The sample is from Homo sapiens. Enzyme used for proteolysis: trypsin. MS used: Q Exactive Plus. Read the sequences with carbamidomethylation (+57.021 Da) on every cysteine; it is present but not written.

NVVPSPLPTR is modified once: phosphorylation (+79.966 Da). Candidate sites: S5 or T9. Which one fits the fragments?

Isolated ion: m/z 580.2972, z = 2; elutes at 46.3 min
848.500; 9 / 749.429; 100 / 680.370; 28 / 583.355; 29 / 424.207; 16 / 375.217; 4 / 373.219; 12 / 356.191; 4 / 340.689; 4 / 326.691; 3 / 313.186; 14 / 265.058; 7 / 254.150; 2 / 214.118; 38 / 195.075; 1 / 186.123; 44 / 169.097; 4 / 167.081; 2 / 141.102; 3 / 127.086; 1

S5 is the modified position, so the peptide reads NVVPS[Phospho]PLPTR. The evidence from y3+ at 373.219 and y5+ at 583.355 fits S5 and not T9.

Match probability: 99%
Ions assigned: {"186.123": "a2+", "214.118": "b2+", "265.058": "PS[Phospho] internal", "313.186": "b3+", "326.691": "y6-H3PO4++", "356.191": "y3-NH3+", "373.219": "y3+", "375.217": "y7-H3PO4++", "424.207": "y7++", "583.355": "y5+", "749.429": "y7-H3PO4+", "848.500": "y8-H3PO4+"}